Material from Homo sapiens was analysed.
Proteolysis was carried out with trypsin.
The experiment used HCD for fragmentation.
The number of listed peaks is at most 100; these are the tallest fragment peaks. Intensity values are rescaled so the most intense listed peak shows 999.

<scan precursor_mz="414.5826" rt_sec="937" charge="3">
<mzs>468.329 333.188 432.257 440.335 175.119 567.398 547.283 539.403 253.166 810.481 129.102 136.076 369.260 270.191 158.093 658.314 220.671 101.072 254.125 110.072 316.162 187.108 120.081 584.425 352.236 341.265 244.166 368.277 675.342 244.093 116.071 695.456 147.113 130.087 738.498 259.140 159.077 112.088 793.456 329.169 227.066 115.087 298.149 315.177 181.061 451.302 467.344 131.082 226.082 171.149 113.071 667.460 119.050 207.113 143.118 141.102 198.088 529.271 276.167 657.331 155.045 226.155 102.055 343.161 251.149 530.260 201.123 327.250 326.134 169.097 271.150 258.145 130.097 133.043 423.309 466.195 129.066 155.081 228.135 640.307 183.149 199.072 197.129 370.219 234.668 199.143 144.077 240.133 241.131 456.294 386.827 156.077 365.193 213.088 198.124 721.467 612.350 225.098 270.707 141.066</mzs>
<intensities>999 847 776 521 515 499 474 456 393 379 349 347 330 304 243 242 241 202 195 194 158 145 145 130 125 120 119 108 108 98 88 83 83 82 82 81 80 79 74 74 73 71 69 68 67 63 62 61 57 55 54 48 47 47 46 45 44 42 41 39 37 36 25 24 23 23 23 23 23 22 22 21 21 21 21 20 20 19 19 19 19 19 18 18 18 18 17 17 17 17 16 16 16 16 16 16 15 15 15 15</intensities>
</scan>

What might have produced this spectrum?
* LRVVVQDVGTR (0.99)

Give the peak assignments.
| m/z | ion |
|---|---|
| 101.072 | Q immonium |
| 112.088 | R-NH3 immonium |
| 131.082 | internal-GT-CO |
| 141.066 | internal-GT-H2O |
| 158.093 | y1-NH3 |
| 159.077 | internal-GT |
| 171.149 | internal-VV-CO |
| 175.119 | y1 |
| 199.143 | internal-VV |
| 226.155 | b4-NH3²⁺ |
| 228.135 | internal-VQ |
| 234.668 | b4²⁺ |
| 240.133 | internal-VGT-H2O |
| 244.093 | internal-QD |
| 253.166 | b2-NH3 |
| 258.145 | internal-VGT |
| 259.140 | y2-NH3 |
| 270.191 | b2 |
| 276.167 | y2 |
| 315.177 | y3-H2O |
| 316.162 | y3-NH3 |
| 329.169 | y6-H2O²⁺ |
| 333.188 | y3 |
| 341.265 | a3 |
| 343.161 | internal-VQD |
| 352.236 | b3-NH3 |
| 369.260 | b3 |
| 432.257 | y4 |
| 440.335 | a4 |
| 451.302 | b4-NH3 |
| 468.329 | b4 |
| 529.271 | y5-H2O |
| 530.260 | y5-NH3 |
| 539.403 | a5 |
| 547.283 | y5 |
| 567.398 | b5 |
| 657.331 | y6-H2O |
| 658.314 | y6-NH3 |
| 667.460 | a6 |
| 675.342 | y6 |
| 695.456 | b6 |
| 793.456 | b7-NH3 |
| 810.481 | b7 |